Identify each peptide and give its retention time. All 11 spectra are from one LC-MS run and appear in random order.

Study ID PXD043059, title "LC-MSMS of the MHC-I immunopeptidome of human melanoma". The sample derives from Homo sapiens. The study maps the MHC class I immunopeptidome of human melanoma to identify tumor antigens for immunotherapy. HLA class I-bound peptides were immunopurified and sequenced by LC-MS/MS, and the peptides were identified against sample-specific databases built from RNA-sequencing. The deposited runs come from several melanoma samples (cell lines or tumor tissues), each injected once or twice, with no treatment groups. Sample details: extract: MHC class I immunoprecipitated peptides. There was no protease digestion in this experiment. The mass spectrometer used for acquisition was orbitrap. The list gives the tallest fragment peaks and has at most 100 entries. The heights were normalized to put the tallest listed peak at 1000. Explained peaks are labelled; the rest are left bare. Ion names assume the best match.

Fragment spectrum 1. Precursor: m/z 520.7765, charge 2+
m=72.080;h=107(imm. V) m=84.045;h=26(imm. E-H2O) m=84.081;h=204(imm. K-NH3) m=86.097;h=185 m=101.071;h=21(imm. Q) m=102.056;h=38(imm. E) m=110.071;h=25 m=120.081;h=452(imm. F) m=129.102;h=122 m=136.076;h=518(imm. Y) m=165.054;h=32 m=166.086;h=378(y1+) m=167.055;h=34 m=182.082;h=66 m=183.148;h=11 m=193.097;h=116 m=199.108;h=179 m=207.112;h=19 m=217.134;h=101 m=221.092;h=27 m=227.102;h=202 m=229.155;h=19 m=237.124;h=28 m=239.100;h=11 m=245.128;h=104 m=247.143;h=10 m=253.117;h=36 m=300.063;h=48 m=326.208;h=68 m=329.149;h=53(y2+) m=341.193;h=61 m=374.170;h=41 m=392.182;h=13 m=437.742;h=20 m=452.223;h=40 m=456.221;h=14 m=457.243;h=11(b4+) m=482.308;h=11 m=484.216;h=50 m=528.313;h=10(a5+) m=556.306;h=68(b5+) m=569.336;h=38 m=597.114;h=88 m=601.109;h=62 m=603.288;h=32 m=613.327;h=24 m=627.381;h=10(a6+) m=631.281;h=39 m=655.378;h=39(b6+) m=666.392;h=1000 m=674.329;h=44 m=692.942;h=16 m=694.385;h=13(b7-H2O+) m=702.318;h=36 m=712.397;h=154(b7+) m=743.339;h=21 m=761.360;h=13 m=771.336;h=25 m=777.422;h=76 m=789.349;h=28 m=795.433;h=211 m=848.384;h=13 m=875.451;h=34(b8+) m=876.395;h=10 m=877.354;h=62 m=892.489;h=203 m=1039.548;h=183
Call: KQAEVVGYF, 99%
Retention time: 68.2 min

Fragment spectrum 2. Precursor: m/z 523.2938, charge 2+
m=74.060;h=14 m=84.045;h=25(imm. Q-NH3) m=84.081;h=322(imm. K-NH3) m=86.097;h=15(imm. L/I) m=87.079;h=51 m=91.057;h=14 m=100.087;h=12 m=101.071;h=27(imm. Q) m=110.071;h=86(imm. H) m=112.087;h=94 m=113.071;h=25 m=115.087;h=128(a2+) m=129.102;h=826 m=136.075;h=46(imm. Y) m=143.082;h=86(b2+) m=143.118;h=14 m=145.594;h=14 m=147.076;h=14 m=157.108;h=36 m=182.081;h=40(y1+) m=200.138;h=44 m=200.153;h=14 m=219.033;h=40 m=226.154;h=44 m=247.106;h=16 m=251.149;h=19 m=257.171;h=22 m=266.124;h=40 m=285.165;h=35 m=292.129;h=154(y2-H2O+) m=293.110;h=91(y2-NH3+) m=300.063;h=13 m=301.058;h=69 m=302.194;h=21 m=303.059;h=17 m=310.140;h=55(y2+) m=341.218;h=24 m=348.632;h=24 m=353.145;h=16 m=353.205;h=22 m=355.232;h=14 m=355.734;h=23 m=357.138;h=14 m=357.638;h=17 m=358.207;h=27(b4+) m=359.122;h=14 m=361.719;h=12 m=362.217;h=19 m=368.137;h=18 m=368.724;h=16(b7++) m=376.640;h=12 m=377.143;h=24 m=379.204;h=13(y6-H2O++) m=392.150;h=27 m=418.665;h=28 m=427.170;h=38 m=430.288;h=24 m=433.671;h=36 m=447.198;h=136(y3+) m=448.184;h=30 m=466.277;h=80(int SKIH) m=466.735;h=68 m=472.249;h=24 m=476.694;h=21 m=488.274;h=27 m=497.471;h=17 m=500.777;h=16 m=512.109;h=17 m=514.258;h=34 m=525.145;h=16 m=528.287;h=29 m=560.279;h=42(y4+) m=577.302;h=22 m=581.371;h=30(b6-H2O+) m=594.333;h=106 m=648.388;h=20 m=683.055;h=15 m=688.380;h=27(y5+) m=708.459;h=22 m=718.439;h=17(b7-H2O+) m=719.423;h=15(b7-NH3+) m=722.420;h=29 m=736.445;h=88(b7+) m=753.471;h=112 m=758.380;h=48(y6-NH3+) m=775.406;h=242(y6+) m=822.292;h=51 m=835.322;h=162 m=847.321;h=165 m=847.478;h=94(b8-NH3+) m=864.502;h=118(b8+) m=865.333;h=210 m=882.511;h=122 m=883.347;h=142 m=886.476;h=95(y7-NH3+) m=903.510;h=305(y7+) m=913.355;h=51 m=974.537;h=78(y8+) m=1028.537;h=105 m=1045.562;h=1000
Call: AAKSKIHQY, 99%
Retention time: 16.2 min

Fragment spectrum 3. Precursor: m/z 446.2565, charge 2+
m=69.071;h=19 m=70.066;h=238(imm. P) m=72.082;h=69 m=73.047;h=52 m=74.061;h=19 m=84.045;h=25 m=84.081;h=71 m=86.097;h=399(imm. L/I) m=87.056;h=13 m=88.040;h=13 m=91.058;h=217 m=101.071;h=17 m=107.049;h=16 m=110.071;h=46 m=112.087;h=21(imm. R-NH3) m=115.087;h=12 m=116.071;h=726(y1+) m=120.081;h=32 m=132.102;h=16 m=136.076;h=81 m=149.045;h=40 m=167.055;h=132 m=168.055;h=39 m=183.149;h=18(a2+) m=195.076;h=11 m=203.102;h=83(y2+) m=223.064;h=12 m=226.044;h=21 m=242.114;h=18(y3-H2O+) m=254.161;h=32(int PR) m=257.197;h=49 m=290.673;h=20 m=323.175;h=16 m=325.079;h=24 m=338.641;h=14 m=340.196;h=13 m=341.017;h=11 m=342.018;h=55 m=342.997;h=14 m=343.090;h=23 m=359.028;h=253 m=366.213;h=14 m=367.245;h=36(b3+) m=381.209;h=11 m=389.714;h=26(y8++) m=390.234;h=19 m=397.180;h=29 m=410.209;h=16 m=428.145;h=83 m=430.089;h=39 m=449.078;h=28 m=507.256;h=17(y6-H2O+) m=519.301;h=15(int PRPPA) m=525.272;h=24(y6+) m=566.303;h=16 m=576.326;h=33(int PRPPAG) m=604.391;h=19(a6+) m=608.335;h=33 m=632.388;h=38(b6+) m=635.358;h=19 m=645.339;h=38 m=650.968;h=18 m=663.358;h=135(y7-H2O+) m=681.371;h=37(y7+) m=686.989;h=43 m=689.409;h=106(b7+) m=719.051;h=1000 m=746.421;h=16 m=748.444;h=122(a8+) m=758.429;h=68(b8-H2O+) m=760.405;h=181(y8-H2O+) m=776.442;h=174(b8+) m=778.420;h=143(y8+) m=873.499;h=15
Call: IPRPPAGSP, 99%
Retention time: 45.1 min

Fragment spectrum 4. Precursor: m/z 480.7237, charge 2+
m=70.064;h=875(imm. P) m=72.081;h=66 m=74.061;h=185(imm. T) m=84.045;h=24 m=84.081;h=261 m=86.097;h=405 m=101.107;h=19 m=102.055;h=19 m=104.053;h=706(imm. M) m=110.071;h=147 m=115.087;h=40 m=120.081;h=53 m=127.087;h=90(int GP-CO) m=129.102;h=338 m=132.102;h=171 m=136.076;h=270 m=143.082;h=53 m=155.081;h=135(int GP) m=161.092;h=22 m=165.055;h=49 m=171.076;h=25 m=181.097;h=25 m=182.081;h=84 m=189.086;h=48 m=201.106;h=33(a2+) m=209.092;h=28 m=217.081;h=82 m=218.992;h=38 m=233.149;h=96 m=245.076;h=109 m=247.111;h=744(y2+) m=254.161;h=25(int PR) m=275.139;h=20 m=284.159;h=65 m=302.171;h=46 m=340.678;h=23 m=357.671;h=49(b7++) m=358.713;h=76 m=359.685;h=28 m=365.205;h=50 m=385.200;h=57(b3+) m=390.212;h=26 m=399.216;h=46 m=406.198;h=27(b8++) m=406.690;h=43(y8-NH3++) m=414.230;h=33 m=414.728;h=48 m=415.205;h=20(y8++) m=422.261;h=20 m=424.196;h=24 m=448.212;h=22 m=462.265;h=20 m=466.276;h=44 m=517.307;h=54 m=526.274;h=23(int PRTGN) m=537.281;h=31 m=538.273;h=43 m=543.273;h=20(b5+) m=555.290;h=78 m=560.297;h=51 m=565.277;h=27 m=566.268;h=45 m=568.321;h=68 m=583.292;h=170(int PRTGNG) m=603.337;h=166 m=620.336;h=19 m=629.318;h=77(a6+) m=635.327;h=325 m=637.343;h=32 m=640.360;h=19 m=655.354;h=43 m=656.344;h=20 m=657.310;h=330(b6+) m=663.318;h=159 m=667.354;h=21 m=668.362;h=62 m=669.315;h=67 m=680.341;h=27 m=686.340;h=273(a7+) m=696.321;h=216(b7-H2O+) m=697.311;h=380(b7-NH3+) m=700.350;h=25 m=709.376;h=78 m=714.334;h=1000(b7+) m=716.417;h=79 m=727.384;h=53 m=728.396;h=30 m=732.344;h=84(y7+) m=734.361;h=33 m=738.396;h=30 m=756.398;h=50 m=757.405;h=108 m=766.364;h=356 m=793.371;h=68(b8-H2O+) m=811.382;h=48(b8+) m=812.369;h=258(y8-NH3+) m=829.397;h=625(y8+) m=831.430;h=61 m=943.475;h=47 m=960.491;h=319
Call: MPRTGNGPM, 99%
Retention time: 37.4 min

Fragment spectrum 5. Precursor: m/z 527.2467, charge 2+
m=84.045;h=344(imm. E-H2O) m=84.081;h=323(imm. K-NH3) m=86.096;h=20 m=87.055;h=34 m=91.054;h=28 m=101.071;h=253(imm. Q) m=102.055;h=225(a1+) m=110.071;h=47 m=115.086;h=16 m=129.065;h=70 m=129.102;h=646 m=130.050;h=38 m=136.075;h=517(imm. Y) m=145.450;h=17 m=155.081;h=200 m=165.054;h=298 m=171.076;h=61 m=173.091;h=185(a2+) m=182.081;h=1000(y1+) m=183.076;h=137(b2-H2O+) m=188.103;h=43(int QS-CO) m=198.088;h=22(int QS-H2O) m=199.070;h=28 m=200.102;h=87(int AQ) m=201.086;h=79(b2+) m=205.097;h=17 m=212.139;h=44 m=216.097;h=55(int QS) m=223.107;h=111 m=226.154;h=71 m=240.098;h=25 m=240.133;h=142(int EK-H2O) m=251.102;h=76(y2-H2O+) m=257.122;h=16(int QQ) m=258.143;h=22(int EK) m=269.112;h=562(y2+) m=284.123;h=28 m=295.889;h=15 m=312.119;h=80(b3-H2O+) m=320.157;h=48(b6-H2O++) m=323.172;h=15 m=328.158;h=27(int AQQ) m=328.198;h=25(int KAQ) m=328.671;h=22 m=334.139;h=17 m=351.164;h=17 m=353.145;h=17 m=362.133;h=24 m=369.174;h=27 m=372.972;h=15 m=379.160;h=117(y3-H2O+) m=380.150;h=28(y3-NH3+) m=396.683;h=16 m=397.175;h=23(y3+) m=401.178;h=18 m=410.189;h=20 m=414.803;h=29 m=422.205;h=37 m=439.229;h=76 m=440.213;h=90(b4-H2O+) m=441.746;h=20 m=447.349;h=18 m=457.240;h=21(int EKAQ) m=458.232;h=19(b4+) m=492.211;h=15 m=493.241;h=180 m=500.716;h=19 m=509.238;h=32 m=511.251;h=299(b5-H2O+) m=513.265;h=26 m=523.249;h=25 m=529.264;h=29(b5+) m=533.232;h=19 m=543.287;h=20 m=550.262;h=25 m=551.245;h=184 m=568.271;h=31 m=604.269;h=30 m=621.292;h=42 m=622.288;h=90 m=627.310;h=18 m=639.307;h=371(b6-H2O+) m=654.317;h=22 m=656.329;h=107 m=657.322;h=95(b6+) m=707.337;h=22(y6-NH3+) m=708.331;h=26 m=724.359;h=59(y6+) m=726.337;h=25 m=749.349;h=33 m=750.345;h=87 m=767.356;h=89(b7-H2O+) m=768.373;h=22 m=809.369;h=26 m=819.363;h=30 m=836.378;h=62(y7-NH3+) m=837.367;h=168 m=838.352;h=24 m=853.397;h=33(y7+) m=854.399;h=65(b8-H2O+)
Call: EAEKAQQSY, 99%
Retention time: 22.3 min

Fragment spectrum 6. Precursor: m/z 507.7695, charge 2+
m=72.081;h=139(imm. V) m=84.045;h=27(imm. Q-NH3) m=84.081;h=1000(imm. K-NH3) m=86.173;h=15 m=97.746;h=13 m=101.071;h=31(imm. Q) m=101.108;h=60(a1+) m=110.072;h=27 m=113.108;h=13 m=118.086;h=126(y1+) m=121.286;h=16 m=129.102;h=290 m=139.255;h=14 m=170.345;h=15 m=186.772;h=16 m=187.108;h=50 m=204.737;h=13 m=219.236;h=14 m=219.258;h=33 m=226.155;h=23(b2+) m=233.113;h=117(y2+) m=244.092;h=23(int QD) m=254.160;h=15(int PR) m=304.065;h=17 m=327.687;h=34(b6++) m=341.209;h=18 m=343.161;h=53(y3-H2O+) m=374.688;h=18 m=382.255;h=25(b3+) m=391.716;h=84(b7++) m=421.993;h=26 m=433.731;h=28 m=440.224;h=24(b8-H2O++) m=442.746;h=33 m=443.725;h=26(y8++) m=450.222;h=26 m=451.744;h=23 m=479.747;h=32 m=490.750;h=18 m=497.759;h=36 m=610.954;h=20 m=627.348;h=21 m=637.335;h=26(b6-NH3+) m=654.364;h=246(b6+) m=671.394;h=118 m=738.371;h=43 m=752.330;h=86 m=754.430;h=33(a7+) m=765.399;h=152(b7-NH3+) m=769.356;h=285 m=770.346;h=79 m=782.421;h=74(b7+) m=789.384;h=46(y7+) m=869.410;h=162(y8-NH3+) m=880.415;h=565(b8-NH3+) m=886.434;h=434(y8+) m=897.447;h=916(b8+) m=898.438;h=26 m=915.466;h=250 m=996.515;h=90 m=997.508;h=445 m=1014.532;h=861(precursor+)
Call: KPRSGQQDV, 99%
Retention time: 11.3 min

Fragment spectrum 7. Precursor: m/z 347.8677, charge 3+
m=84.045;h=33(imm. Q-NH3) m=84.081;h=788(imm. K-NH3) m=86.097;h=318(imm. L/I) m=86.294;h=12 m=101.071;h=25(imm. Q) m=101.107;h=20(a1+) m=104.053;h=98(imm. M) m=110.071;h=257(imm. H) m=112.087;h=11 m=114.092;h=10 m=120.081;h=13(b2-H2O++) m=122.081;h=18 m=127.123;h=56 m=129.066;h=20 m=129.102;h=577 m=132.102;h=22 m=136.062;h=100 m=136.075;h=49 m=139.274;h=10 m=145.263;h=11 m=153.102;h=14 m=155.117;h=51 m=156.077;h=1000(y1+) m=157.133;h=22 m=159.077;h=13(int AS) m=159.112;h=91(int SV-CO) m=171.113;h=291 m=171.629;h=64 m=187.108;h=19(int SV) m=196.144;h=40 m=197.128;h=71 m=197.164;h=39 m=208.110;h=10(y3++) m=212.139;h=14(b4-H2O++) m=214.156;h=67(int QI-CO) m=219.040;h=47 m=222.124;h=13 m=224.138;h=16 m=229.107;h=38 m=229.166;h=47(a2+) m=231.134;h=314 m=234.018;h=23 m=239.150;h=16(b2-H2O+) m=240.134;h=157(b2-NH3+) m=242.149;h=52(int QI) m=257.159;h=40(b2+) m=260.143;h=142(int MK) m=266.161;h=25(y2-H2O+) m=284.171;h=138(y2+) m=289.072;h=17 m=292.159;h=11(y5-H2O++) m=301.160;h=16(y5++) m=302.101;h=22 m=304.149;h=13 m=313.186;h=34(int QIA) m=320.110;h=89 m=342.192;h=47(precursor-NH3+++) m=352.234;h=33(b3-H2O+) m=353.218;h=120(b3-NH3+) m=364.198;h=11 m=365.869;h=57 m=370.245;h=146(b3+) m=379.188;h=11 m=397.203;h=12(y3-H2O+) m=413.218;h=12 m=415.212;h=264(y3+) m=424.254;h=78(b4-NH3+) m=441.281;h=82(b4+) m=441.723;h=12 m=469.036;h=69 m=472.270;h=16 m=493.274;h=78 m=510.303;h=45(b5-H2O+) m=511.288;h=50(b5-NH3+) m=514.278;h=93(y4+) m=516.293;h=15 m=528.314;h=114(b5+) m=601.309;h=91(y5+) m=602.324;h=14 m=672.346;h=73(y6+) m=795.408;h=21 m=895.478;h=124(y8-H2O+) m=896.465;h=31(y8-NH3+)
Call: KQIASVMKH, 99%
Retention time: 25.9 min

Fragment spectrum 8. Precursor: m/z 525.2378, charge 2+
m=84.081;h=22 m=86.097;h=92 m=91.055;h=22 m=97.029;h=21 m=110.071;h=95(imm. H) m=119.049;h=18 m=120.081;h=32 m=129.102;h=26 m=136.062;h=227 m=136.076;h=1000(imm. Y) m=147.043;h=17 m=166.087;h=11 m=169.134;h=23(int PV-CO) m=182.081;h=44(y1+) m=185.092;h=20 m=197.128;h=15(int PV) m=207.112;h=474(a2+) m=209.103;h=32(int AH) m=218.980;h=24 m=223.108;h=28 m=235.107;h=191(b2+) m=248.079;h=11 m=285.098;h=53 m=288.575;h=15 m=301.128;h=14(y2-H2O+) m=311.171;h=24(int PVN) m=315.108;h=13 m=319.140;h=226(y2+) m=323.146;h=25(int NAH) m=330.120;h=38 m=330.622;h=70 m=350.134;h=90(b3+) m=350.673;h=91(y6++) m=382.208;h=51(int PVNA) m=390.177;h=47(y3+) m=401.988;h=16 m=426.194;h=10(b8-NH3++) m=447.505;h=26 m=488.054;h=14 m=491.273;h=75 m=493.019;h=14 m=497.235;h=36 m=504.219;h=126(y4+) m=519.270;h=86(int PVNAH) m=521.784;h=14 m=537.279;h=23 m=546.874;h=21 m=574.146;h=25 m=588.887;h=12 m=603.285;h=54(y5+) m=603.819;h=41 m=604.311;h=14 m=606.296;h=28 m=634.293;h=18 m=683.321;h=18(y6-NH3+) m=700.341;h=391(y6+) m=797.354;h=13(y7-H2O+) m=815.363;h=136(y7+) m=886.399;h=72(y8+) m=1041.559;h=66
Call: YADPVNAHY, 99%
Retention time: 50.8 min

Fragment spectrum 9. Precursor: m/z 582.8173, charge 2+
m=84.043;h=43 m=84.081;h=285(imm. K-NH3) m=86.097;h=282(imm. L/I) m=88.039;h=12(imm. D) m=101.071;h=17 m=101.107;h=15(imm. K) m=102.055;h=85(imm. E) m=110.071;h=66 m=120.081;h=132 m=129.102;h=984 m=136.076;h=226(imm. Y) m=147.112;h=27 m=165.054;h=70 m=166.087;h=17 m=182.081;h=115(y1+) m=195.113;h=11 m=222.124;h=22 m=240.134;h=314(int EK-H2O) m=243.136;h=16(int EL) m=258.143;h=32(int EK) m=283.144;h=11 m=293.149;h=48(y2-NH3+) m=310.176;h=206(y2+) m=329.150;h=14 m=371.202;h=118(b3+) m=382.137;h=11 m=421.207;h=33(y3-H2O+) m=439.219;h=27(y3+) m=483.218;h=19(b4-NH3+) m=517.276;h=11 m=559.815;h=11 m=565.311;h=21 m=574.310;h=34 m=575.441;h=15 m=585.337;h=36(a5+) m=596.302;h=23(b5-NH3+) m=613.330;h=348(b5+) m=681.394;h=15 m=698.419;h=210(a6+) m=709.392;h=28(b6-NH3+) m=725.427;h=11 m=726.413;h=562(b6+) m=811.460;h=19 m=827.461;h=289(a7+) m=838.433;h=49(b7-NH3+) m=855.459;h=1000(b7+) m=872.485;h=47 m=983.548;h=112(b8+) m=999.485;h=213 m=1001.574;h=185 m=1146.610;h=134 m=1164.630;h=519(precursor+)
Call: RVDELLEKY, 99%
Retention time: 60.6 min

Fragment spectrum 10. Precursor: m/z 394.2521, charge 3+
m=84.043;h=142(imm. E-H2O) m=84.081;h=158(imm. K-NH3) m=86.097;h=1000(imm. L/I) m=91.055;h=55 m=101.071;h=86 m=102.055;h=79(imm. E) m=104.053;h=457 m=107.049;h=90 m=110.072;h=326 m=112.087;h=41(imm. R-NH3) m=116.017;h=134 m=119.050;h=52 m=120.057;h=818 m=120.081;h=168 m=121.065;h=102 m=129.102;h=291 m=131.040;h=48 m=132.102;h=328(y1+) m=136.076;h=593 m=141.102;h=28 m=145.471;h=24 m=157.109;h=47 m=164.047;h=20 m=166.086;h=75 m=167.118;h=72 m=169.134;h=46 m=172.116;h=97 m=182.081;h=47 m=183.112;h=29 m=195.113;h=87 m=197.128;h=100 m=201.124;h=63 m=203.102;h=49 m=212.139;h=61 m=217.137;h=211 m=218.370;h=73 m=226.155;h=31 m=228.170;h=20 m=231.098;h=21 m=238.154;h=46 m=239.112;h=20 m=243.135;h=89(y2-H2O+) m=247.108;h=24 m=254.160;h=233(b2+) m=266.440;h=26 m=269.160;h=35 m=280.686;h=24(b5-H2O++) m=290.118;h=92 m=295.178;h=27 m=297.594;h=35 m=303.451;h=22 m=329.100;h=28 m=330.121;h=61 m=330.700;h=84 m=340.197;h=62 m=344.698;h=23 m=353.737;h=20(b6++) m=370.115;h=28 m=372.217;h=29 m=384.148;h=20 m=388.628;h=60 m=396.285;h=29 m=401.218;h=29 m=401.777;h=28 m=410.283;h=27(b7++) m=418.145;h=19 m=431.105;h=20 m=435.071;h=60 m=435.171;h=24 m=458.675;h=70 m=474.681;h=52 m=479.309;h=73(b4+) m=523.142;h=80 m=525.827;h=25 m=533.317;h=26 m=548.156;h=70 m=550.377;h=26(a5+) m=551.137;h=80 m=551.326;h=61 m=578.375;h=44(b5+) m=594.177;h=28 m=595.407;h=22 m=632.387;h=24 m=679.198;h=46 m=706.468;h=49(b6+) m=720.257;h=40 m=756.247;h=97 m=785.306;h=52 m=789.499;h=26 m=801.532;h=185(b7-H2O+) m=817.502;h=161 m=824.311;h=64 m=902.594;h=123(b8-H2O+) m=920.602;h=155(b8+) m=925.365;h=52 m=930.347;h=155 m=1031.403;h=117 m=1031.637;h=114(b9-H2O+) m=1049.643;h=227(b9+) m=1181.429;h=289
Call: RPPKVKITEL, 99%
Retention time: 48.2 min

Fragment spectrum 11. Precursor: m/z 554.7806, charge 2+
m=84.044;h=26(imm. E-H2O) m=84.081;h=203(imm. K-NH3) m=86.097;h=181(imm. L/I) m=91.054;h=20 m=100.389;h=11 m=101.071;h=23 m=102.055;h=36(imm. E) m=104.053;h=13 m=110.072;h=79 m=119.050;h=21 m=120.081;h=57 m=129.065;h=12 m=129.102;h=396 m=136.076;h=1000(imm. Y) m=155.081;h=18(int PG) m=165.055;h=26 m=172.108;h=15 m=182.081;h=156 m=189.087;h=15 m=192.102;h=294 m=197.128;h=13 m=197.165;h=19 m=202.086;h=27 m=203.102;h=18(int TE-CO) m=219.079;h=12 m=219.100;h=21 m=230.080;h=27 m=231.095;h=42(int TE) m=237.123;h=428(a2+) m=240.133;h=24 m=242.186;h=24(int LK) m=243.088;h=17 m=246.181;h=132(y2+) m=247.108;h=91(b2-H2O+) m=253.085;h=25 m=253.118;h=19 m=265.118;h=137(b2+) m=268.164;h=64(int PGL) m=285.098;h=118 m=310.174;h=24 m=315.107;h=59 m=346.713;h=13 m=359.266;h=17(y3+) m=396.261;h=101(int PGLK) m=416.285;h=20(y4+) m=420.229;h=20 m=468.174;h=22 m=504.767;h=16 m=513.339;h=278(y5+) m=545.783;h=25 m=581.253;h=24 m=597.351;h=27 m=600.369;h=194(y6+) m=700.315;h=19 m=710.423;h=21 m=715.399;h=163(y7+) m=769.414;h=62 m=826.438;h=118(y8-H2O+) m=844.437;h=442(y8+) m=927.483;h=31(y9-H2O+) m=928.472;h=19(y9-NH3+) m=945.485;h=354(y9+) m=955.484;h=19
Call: YTEDSPGLKV, 99%
Retention time: 55.2 min